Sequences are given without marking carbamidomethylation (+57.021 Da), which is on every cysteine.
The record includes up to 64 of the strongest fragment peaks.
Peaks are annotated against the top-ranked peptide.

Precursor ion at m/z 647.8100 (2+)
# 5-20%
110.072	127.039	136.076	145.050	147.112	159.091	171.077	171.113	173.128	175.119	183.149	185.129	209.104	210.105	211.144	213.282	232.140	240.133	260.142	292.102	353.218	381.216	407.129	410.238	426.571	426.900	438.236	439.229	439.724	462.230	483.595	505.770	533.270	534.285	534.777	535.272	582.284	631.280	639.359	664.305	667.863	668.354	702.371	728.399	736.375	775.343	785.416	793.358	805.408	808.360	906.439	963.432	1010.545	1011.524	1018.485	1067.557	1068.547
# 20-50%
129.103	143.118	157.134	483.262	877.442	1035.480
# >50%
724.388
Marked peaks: y8 = 1035.48 | y6 = 793.36 | y7 = 906.44 | y1 = 175.12 | y9^2 = 582.28 | y4 = 535.27 | b2 = 260.14 | y6-H2O = 775.34 | y5 = 664.31
Hits:
1. MKELEESICR (90%)
Mods: only the fixed ones; Formula: C52H91N15O19S2; Calculated monoisotopic mass: 1293.6057 Da; Matched intensity: 12%; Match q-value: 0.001; Precursor neutral mass: 1293.605 Da; Order not shown by the fragments: S7-C9

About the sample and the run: The sample derives from Danio rerio. Label-free proteomics of the zebrafish gastrointestinal tract to identify proteins underlying sexual dimorphism in digestion, absorption and drug metabolism. Experimental condition: material: gastrointestinal tract. The digesting enzyme was trypsin. These are HCD spectra acquired on Q Exactive HF.